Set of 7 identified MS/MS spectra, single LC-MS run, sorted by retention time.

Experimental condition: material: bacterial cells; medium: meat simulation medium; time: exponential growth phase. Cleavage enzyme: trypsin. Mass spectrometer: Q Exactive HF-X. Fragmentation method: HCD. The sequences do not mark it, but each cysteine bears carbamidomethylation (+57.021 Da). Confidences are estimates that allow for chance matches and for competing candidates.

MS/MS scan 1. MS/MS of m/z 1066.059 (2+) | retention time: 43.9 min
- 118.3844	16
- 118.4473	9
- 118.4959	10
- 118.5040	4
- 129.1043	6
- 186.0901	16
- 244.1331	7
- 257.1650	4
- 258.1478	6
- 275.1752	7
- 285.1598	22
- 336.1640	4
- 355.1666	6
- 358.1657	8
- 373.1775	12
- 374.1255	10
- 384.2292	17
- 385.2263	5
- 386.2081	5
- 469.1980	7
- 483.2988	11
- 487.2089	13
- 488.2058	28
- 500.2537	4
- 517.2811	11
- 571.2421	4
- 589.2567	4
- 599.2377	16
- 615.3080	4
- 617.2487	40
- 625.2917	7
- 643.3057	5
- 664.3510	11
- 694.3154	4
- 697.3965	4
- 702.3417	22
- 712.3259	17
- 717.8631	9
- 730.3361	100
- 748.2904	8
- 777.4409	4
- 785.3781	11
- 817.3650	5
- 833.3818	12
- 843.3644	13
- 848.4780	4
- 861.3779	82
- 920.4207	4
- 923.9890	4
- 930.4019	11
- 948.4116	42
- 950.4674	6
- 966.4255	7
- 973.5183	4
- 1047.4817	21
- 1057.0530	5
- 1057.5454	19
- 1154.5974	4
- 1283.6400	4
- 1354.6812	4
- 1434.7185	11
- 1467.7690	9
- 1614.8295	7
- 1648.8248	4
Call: GQVVVVDGERDEALFNQQK (very high, 99%)
PTMs: none
Observed mass: 2130.103 Da
Annotated peaks: y2 = 275.18; y4 = 517.28; y5 = 664.35; y6 = 777.44; y7 = 848.48; y12 = 1434.72; y12++ = 717.86; y14 = 1648.82; y16++ = 923.99; y17++ = 973.52; b2 = 186.09; b3 = 285.16; b4 = 384.23; b5 = 483.30; b7 = 697.40; b11 = 1154.60; b12 = 1283.64; b13 = 1354.68; b14 = 1467.77; b15 = 1614.83; y1-H2O = 129.10; y2-NH3 = 258.15; y3-H2O = 385.23; y3-NH3 = 386.21; y4-NH3 = 500.25; a3 = 257.17; prec-H2O++ = 1057.05; prec-NH3++ = 1057.55

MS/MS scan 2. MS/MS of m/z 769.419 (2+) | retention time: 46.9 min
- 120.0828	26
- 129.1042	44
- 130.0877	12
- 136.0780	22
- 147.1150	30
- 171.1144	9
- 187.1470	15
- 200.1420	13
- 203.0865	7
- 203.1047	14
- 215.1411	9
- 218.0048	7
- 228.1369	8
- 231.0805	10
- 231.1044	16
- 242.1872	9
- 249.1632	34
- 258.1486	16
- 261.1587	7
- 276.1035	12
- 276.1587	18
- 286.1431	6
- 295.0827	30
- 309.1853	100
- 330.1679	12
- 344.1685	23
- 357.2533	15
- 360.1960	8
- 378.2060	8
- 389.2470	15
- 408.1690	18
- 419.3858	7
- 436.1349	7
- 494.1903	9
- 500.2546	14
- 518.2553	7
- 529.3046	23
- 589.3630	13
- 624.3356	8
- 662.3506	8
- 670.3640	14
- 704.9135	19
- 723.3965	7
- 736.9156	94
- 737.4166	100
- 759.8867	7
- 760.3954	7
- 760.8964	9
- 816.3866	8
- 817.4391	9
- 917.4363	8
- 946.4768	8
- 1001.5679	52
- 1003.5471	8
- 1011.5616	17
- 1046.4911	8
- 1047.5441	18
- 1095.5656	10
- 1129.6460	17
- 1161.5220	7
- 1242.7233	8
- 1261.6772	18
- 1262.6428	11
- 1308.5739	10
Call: YITLTESGEAIVNK (very high, 99%)
PTMs: none
Observed mass: 1536.823 Da
Annotated peaks: y1 = 147.12; y2 = 261.16; y10 = 1047.54; y12 = 1261.68; b3 = 378.21; y1-H2O = 129.10; y1-NH3 = 130.09; b3-H2O = 360.20; a2 = 249.16; prec-NH3++ = 760.90; Imm-Y = 136.08

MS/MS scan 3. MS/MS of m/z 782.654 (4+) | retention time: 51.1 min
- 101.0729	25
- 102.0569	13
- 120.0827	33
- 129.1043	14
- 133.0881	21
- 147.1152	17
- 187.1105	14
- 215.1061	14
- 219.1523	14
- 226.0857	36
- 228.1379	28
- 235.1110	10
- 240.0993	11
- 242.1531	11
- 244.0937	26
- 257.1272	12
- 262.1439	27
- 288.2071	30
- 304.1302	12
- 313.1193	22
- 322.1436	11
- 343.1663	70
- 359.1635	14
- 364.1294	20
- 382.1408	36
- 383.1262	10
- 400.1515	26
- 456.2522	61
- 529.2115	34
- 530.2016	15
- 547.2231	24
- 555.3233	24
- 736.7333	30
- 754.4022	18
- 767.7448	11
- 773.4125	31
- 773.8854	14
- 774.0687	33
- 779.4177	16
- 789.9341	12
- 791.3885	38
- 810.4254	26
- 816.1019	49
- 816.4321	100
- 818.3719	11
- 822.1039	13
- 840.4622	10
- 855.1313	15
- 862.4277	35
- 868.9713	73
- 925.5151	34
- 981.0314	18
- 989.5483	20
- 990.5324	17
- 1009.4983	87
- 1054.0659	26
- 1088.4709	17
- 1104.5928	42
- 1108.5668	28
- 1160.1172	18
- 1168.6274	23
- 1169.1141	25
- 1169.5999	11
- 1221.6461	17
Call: ENSSFVQQTEQLGTAHAVMQARPLLEDK (very high, 99%)
PTMs: none
Observed mass: 3126.587 Da
Annotated peaks: y1 = 147.12; y2 = 262.14; y14++ = 789.93; y15++ = 840.46; y16++ = 868.97; y17++ = 925.52; y18++ = 989.55; y19++ = 1054.07; y20++ = 1104.59; y20+++ = 736.73; y21++ = 1168.63; y21+++ = 779.42; y22+++ = 822.10; y23+++ = 855.13; b2 = 244.09; y1-H2O = 129.10; y18-NH3++ = 981.03; y21-NH3++ = 1160.12; b2-H2O = 226.09; b3-H2O = 313.12; b4-H2O = 400.15; b5-H2O = 547.22; a1 = 102.06; internal SSF = 322.14; internal QTE = 359.16; Imm-Q = 101.07; Imm-F = 120.08
Further peaks fit a co-eluting peptide: DVQLVFAPTTSEEK, 2+, precursor 782.41. Ions: b2 = 215.11; b3 = 343.17; b4 = 456.25; b5 = 555.32; y7 = 791.39; y8 = 862.43; y9 = 1009.50; y10 = 1108.57

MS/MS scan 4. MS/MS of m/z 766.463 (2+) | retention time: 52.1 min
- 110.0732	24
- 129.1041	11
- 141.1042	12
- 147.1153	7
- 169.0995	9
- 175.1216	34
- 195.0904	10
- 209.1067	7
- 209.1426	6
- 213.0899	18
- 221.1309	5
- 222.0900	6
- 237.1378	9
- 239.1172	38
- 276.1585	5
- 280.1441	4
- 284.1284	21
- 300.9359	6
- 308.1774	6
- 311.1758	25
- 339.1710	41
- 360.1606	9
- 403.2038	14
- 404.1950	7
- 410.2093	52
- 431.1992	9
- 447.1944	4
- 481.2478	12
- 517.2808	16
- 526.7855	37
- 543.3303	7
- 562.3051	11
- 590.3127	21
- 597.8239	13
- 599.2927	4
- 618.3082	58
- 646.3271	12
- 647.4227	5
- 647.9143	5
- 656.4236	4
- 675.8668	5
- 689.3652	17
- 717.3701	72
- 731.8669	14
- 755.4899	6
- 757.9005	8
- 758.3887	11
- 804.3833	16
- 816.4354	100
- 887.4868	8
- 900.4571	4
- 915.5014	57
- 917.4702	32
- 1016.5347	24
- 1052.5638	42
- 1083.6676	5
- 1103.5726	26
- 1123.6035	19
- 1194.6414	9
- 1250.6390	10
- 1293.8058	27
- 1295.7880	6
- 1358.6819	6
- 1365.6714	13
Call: THPLTNLVLPGITR (high, 90%)
PTMs: none
Observed mass: 1530.911 Da
Annotated peaks: y1 = 175.12; y5 = 543.33; y6 = 656.42; y7 = 755.49; y10 = 1083.67; y12 = 1293.81; b2 = 239.12; a3 = 308.18; Imm-H = 110.07
Further peaks fit a co-eluting peptide: APDFSVLDNGLEEK, 2+, precursor 767.39. Ions: y1 = 147.12; b2 = 169.10; y2 = 276.16; b3 = 284.13; b4 = 431.20; y7 = 804.38; y8 = 917.47; y9 = 1016.53; y10 = 1103.57; y11 = 1250.64; y12 = 1365.67

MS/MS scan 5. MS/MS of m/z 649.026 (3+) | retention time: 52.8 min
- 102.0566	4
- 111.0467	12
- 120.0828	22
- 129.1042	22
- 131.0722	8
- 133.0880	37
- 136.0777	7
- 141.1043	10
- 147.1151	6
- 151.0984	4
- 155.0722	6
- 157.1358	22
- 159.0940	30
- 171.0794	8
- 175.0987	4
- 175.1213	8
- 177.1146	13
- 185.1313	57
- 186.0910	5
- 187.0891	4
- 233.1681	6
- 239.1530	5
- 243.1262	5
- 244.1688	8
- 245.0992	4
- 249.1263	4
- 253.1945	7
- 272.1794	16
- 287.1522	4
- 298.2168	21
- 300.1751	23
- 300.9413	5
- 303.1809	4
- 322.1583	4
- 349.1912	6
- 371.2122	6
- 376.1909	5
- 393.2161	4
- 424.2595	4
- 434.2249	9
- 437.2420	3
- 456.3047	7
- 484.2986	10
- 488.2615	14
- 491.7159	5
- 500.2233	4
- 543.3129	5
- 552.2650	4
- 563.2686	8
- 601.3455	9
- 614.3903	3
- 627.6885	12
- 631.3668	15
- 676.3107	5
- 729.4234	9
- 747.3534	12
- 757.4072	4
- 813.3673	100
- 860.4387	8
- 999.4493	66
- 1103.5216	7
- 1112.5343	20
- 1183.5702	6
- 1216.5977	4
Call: DRFEQALNELKIPM(+15.99)PK (high, 90%)
PTMs: oxidation on M14
Observed mass: 1944.056 Da
Annotated peaks: y1 = 147.12; y2 = 244.17; y4 = 488.26; y5 = 601.35; y9++ = 543.31; b5 = 676.31; b6 = 747.35; b7 = 860.44; b9 = 1103.52; b9++ = 552.27; b10 = 1216.60; y1-H2O = 129.10; y4-CH4SO = 424.26; prec-CH4SO+++ = 627.69; Imm-E = 102.06; Imm-F = 120.08
Further peaks fit a co-eluting peptide: LALWYSEMQR, 2+, precursor 648.83. Ions: y1 = 175.12; b2 = 185.13; b3 = 298.22; y2 = 303.18; y3 = 434.22; b4 = 484.30; y4 = 563.27; y6 = 813.37; y7 = 999.45; y8 = 1112.53; y9 = 1183.57

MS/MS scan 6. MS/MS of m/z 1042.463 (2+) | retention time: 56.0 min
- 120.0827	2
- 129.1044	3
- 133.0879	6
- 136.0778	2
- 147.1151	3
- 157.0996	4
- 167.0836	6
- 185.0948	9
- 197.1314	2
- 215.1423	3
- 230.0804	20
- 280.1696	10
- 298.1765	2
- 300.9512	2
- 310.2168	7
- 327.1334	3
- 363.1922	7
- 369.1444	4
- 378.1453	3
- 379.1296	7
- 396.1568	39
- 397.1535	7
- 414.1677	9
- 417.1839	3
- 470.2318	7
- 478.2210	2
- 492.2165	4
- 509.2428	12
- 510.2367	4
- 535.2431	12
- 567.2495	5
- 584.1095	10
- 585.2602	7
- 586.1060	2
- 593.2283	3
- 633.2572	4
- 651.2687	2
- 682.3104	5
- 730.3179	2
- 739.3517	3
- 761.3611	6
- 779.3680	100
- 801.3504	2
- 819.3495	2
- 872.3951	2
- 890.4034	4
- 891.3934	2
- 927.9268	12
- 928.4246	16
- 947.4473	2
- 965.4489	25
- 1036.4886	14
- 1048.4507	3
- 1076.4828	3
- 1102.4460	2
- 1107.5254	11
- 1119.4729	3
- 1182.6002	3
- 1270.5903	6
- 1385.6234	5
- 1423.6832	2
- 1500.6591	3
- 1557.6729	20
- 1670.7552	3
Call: DNPSIGDDYAAWPFGDSEK (very high, 99%)
PTMs: none
Observed mass: 2082.911 Da
Annotated peaks: y1 = 147.12; y3 = 363.19; y4 = 478.22; y5 = 535.24; y6 = 682.31; y7 = 779.37; y8 = 965.45; y9 = 1036.49; y10 = 1107.53; y11 = 1270.59; y12 = 1385.62; y13 = 1500.66; y14 = 1557.67; y15 = 1670.76; y17++ = 927.93; b2 = 230.08; b3 = 327.13; b4 = 414.17; b11 = 1119.47; y1-H2O = 129.10; y7-H2O = 761.36; y8-H2O = 947.45; y9-NH3++ = 510.24; b4-H2O = 396.16; b5-H2O = 509.24; b6-NH3 = 567.25; b11-NH3 = 1102.45; internal PS-CO = 157.10; internal PS-H2O = 167.08; internal PS = 185.09; internal PFGD = 417.18; internal PSIGD = 470.23; internal PSIGDD = 585.26; internal PFGDSE = 633.26; Imm-F = 120.08; Imm-Y = 136.08; y17++ M+1 = 928.42

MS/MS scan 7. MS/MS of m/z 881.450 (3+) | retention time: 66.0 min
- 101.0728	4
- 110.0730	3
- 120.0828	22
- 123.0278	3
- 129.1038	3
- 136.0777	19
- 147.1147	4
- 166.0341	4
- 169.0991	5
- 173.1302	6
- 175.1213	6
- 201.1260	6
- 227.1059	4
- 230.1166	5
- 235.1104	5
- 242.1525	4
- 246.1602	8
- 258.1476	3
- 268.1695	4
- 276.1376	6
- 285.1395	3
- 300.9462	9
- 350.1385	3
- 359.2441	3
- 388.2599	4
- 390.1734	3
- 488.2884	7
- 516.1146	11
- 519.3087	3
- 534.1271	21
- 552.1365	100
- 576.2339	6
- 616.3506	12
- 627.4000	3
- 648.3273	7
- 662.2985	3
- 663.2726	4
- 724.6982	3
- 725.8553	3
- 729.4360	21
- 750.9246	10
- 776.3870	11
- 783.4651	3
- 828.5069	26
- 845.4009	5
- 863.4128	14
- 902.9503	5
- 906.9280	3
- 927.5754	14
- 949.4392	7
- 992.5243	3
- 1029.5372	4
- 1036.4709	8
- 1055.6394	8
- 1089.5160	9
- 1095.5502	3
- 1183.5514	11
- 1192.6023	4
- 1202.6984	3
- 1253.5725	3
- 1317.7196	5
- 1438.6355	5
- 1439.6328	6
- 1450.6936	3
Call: TVIGLAEVMDYPAVFSGEEDMIQK (high, 90%)
PTMs: none
Observed mass: 2641.328 Da
Annotated peaks: y1 = 147.11; y3 = 388.26; y8 = 949.44; y9 = 1036.47; y10 = 1183.55; y13 = 1450.69; y13++ = 725.86; b2 = 201.13; b8 = 783.47; b10 = 1029.54; b11 = 1192.60; y1-H2O = 129.10; y2-NH3 = 258.15; a2 = 173.13; internal GLA = 242.15; internal PAV = 268.17; Imm-Q = 101.07; Imm-F = 120.08; Imm-Y = 136.08
Further peaks fit a co-eluting peptide: HFSYLQSPEYADFQVVLQELAR, 3+, precursor 880.79. Ions: y1 = 175.12; y2 = 246.16; b2 = 285.14; y3 = 359.24; y4 = 488.29; y5 = 616.35; y6 = 729.44; y7 = 828.51; b7 = 863.41; y8 = 927.58; b9 = 1089.52; y10 = 1202.70; b12 = 1438.64